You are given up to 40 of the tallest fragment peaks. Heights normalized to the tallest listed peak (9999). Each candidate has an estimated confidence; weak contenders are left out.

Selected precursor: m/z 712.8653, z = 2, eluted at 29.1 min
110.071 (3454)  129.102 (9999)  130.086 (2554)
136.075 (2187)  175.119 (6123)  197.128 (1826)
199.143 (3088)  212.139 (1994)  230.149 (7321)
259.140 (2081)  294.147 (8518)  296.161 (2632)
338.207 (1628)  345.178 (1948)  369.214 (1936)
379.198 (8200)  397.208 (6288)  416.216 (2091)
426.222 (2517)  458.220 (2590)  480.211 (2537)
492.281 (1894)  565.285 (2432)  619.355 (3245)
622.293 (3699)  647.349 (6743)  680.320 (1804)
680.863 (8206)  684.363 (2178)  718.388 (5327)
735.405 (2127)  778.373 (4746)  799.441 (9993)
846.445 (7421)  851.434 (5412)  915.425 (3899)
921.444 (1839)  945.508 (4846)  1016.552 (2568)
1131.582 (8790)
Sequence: (-17.03)-QIATLHAQVADM(+15.99)K [99%]
PTMs: cyclisation to pyroglutamate on the N-terminus and oxidation on M12
Elemental formula: C61H101N17O20S
Monoisotopic mass: 1423.7130 Da
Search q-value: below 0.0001
Peak identities:
110.071 imm(H)
129.102 y(1)-18
130.086 y(1)-17
197.128 a(2)
230.149 y(2)-64
294.147 y(2)
296.161 b(3)
345.178 y(3)-64
369.214 a(4)
379.198 b(4)-18
397.208 b(4)
416.216 y(4)-64
426.222 y(8)-64^2
458.220 y(8)^2
480.211 y(4)
492.281 b(5)-18
565.285 y(10)^2
619.355 a(6)
647.349 b(6)
680.863 p-64^2
718.388 b(7)
778.373 y(7)
846.445 b(8)
851.434 y(8)-64
915.425 y(8)
945.508 b(9)
1016.552 b(10)
1131.582 b(11)

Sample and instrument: Proteolysis: trypsin. Instrument: Orbitrap Fusion Lumos; fragmentation: HCD.